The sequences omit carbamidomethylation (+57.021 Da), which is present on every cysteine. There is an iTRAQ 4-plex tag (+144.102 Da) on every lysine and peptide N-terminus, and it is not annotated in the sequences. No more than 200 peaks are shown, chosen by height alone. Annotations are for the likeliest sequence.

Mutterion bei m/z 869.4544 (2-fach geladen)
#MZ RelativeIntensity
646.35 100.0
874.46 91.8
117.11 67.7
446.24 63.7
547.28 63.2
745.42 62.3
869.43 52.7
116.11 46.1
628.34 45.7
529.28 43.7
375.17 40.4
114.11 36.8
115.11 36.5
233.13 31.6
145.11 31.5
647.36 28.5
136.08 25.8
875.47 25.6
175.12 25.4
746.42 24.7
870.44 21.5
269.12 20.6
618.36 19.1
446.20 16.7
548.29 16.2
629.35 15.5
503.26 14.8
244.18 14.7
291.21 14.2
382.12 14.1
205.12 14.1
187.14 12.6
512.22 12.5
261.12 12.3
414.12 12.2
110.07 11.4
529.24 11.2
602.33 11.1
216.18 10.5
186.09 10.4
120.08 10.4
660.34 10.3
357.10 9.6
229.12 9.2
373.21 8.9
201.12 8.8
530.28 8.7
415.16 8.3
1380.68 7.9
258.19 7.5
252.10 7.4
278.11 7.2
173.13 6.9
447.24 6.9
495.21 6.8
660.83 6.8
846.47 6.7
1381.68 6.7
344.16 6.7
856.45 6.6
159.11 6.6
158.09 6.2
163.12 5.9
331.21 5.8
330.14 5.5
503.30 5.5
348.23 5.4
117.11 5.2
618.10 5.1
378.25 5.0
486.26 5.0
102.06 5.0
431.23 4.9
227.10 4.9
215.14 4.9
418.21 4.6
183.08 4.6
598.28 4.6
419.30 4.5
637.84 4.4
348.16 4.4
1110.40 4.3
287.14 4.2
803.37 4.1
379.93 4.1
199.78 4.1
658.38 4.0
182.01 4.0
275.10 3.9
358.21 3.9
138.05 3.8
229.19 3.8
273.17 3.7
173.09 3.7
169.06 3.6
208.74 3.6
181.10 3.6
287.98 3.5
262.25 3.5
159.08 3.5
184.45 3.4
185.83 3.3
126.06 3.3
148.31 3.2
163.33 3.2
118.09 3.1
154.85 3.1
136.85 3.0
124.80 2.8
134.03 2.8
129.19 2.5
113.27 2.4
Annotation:
118.09 → y1 +V
205.12 → y2 +S
244.18 → b1 +V
331.21 → b2 +S
446.24 → b3 +D
547.28 → b4 +T
646.35 → b5 +V
745.42 → b6 +V
874.46 → b7 +E
529.28 → b4-H2O
628.34 → b5-H2O
856.45 → b7-H2O
216.18 → a1
618.36 → a5
846.47 → a7
158.09 → internal NA-CO
173.09 → internal AT
173.13 → internal TV-CO
186.09 → internal NA
187.14 → internal TL-CO
201.12 → internal TV
215.14 → internal TL
227.10 → internal EP
229.12 → internal VE
233.13 → internal PY-CO
261.12 → internal PY
269.12 → internal NAT-H2O
278.11 → internal YN
287.14 → internal NAT
375.17 → internal PYN
446.20 → internal PYNA
660.34 → internal PYNATL
102.06 → imm. E
136.08 → imm. Y
145.11 → cleaved tag
114.11 → tag reporter
115.11 → tag reporter
116.11 → tag reporter
117.11 → tag reporter
117.11 → tag reporter
447.24 → b3 M+1
530.28 → b4-H2O M+1
548.29 → b4 M+1
629.35 → b5-H2O M+1
647.36 → b5 M+1
746.42 → b6 M+1
875.47 → b7 M+1
Sequences that fit:
1. VSDTVVEPYNATLSV | 0.99
Formula: C74[13C]3H124N17[15N]O27 | Calculated mass: 1736.8954 Da | Precursor error: -0.7 ppm | Cleavages seen: 9 of 14 | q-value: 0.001 | Specificity: one end was not made by the enzyme

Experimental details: Taxon: Mus musculus. Experimental condition: material: sperm; itraq mix: Cmtm4 knockout and wild type. Proteins were subjected to digestion with trypsin. Acquisition instrument: Q Exactive.